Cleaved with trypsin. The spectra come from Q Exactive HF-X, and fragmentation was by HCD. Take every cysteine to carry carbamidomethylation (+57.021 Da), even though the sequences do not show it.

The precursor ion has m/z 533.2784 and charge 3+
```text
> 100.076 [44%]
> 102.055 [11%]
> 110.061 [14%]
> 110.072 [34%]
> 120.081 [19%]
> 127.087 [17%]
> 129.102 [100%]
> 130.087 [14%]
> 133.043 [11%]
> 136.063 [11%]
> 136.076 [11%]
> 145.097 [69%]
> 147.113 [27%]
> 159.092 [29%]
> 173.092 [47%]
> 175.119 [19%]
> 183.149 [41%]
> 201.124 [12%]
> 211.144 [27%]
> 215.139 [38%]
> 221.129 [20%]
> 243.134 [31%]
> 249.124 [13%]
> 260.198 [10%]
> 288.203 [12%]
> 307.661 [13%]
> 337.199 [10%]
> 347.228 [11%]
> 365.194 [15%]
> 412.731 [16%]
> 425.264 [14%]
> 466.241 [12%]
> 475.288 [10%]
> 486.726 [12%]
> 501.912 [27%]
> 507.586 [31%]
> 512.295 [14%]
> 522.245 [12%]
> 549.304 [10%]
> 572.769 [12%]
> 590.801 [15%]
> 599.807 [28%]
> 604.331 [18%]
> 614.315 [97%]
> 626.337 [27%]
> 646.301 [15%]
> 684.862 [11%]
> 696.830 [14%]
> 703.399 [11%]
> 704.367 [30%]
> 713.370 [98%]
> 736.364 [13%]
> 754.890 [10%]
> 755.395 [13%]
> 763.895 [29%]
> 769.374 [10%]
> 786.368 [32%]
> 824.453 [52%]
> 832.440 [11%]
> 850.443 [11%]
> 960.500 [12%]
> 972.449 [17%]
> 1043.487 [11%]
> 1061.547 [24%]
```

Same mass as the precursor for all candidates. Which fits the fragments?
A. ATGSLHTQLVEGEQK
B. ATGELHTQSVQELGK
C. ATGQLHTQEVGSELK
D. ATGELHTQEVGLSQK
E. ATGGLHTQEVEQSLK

E (ATGGLHTQEVEQSLK). Count the b and y ions that match: 5 for A, 6 for B, 6 for C, 6 for D and 14 for E.

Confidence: 99%
Ion assignments:
129.102  y1-H2O
713.370  y13++
145.097  a2
173.092  b2
110.072  H immonium
704.367  y13-H2O++
763.895  y14++
599.807  y10++
147.113  y1
1061.547  y9
604.331  y5
590.801  y10-H2O++
365.194  GGLH internal
130.087  y1-NH3
755.395  y14-H2O++ M+1
960.500  y8
102.055  E immonium
832.440  y7
684.862  y12++
347.228  y3
703.399  y6
260.198  y2
754.890  y14-H2O++
475.288  y4